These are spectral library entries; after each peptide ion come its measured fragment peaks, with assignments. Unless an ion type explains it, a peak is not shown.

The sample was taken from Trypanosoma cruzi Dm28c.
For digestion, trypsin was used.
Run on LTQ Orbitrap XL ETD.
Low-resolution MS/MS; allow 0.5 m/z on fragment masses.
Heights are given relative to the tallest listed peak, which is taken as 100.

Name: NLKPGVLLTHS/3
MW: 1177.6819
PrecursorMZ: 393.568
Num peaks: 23
200.10 16 a2
228.12 9 b2
229.05 11 y4^2
285.66 47 y5^2
339.12 9 b3-NH3
344.12 38 y3
361.84 38 b7^2
412.27 15 y8^2
418.42 10 b8^2
457.21 100 y4
458.21 15 y4 iso1
467.30 8 y9-H2O^2
476.39 76 y9^2
510.30 4 b5
532.95 16 y10^2
570.27 27 y5
571.38 7 y5 iso1
592.28 20 b6-NH3
593.37 4 b6-NH3 iso1
609.33 46 b6
610.33 16 b6 iso1
722.39 12 b7
723.45 4 b7 iso1
How sure: high, 99%